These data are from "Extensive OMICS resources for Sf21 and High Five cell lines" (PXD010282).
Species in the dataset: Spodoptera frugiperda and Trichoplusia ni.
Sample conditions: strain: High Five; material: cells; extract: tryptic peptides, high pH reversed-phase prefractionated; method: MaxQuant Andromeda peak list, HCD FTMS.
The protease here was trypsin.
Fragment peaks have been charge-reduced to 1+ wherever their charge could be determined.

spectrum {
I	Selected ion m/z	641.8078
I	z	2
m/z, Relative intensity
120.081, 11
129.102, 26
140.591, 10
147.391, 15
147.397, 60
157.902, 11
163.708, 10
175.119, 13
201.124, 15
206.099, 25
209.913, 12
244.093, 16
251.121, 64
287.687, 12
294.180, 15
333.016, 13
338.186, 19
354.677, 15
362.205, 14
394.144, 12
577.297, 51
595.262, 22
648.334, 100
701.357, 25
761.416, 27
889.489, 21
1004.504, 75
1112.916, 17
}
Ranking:
  MFDQIASQSGAK, 99%
Theoretical neutral mass: 1281.6023 Da; Precursor error: -1.0 ppm; Explained intensity: 56%; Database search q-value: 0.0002; Species: Trichoplusia ni
Matched peaks: {"120.081": "Imm-F", "129.102": "y1-H2O", "201.124": "y2-NH3", "244.093": "int(DQ)", "251.121": "a2", "362.205": "y4", "394.144": "b3", "577.297": "y6", "648.334": "y7", "761.416": "y8", "1004.504": "y10"}